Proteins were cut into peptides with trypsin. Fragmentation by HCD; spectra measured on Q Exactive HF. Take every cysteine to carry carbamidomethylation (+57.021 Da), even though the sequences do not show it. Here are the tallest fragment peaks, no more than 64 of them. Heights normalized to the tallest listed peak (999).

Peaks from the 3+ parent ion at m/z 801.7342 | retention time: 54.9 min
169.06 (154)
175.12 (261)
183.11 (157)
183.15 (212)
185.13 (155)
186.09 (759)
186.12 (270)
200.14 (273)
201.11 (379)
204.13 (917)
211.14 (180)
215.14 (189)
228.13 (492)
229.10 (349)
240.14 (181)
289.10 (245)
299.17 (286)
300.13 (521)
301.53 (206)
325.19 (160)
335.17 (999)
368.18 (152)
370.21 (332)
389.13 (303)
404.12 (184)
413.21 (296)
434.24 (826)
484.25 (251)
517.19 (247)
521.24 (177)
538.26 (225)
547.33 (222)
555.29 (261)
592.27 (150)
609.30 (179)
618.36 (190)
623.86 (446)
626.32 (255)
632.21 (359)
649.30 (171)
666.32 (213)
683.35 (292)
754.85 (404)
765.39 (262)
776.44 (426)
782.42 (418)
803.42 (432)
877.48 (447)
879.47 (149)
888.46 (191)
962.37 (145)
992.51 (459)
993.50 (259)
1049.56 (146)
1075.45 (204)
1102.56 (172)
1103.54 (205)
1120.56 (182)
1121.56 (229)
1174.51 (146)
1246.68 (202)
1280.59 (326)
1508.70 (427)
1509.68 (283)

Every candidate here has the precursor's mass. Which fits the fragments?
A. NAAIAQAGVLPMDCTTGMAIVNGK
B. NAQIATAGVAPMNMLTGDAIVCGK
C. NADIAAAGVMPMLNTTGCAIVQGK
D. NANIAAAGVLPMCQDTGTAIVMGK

NANIAAAGVLPMCQDTGTAIVMGK, option D.

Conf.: 99%
Ion assignments: 169.06 b2-NH3; 183.15 internal LP-CO; 185.13 internal IA; 186.09 b2; 186.12 y2-H2O; 200.14 internal NI-CO; 201.11 internal PM-CO; 204.13 y2; 211.14 internal LP; 228.13 internal NI; 229.10 internal PM; 289.10 internal CQ; 299.17 internal ANI; 300.13 b3; 335.17 y3; 370.21 internal ANIA; 389.13 internal PMC; 404.12 internal CQD; 413.21 b4; 434.24 y4; 484.25 b5; 517.19 internal PMCQ; 538.26 b6-NH3; 547.33 y5; 555.29 b6; 609.30 b7-NH3; 618.36 y6; 626.32 b7; 666.32 b8-NH3; 683.35 b8; 754.85 y14 2+; 765.39 b9-NH3; 776.44 y8; 782.42 b9; 877.48 y9; 992.51 y10; 1102.56 y11-H2O; 1103.54 y11-NH3; 1120.56 y11; 1121.56 y11 isotope; 1280.59 y12; 1508.70 y14; 1509.68 b15-NH3